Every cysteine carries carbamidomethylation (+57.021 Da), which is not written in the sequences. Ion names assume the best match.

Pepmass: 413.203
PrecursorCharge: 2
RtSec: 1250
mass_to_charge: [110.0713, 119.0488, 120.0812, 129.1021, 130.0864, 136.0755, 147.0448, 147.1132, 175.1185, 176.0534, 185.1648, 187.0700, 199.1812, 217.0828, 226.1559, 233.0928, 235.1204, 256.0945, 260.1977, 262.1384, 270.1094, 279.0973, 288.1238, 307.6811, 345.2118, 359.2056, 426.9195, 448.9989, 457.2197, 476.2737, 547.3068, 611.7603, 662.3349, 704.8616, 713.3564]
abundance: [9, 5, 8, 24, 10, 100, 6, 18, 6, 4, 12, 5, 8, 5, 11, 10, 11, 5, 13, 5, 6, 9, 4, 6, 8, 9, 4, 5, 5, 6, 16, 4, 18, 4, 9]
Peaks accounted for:
147.1132 y1
260.1977 y2
476.2737 y4
547.3068 y5
662.3349 y6
279.0973 b2
129.1021 y1-H2O
130.0864 y1-NH3
187.0700 DA internal
217.0828 SE internal
136.0755 imm Y
Best candidate: YDASELK
Confidence: 0.99
PTMs: none | Chemical formula: C36H56N8O14 | Monoisotopic mass: 824.3916 Da | Bond coverage: 5 of 6 | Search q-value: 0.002

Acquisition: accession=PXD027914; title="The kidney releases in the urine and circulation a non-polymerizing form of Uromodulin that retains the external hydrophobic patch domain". Sample organism: Homo sapiens. Protease: trypsin. Peptide fragmentation: HCD.